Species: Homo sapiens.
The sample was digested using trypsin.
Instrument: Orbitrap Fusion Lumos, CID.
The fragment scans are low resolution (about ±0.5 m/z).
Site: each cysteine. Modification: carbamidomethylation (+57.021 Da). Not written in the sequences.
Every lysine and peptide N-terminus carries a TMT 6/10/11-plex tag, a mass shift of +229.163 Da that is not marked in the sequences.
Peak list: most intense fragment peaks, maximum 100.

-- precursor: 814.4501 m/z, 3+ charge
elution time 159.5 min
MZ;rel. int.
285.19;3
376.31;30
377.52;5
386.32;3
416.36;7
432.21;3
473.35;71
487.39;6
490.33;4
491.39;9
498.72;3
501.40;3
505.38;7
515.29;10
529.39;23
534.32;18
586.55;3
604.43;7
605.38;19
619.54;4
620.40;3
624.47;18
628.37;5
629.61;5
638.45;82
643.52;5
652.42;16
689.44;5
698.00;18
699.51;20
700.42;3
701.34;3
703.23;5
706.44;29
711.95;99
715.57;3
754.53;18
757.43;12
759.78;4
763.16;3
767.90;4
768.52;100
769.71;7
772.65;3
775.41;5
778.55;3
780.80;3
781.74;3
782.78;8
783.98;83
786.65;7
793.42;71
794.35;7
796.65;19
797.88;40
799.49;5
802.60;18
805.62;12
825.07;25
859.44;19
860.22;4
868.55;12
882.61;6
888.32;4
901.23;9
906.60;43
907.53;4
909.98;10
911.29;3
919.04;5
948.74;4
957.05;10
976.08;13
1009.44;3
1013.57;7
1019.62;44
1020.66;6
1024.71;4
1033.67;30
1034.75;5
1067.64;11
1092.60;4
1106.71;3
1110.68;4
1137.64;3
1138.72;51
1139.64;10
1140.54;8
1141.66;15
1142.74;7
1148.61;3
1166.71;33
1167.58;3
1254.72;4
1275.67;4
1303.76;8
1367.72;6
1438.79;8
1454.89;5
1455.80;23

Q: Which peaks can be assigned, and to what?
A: y1 +K at 376.31, y2 +D at 491.39, y3 +N at 605.38, y4 +T at 706.44, y5 +S at 793.42, y6 +L at 906.60, y7 +L at 1019.62, y8 +F at 1166.71, y9 +H at 1303.76, y9++ at 652.42, y15++ at 957.05, y16++ +L at 1013.57, b1 +W at 416.36, b2 +L at 529.39, b4 +PQ at 754.53, b5 +Q at 882.61, b7 +NA at 1067.64, b7++ at 534.32, b8 +A at 1138.72, b9 +H at 1275.67, b9++ at 638.45, b10++ +F at 711.95, b11++ +L at 768.52, b12++ +L at 825.07, b13++ +S at 868.55, b14++ +T at 919.04, b15++ +N at 976.08, b16++ +D at 1033.67, y2-H2O at 473.35, y4-NH3 at 689.44, y5-H2O at 775.41, b13-H2O++ at 859.44, b14-H2O++ at 909.98, a2 at 501.40, y5 isotope at 794.35, y6 isotope at 907.53, y7 isotope at 1020.66, b8 isotope at 1139.64, y8 isotope at 1167.58

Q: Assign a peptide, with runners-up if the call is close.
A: WLPQQNAAHFLLSTNDK [0.99]

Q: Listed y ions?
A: y1, y2, y3, y4, y5, y6, y7, y8, y9, y15 and y16.

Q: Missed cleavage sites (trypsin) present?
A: No missed cleavages.